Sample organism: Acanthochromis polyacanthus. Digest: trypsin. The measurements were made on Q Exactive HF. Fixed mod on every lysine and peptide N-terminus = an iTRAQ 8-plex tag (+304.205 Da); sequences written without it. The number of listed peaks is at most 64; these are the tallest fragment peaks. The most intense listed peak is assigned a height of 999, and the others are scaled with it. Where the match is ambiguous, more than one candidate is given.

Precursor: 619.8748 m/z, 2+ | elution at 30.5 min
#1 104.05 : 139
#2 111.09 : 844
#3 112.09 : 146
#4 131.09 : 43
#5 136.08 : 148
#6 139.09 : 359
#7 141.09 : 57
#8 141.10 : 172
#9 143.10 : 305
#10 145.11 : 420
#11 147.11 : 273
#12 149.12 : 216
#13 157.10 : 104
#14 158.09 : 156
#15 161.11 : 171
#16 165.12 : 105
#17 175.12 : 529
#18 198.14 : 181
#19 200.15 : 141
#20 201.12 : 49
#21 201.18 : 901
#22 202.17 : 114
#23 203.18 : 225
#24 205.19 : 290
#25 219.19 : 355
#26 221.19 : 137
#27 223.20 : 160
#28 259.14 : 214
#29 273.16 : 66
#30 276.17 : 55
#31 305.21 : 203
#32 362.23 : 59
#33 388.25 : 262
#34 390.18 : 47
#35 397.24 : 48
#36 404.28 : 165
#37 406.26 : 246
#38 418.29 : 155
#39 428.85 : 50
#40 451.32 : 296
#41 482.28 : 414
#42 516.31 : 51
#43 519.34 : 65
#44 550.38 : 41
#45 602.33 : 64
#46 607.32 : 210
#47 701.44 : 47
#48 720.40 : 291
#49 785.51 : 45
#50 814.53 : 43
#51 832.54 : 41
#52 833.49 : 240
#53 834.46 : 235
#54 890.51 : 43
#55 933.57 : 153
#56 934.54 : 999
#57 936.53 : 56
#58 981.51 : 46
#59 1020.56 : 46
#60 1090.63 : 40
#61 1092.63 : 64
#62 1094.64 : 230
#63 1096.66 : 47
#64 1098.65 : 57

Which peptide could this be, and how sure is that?
TILSLMTR
Match confidence: near certain

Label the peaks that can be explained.
104.05 (immonium M) | 112.09 (immonium R-NH3) | 158.09 (y1-NH3) | 175.12 (y1) | 259.14 (y2-NH3) | 276.17 (y2) | 305.21 (cleaved tag) | 390.18 (y3-NH3) | 406.26 (b1) | 519.34 (b2) | 607.32 (y5) | 701.44 (b4-H2O) | 720.40 (y6) | 814.53 (b5-H2O) | 832.54 (b5) | 833.49 (y7)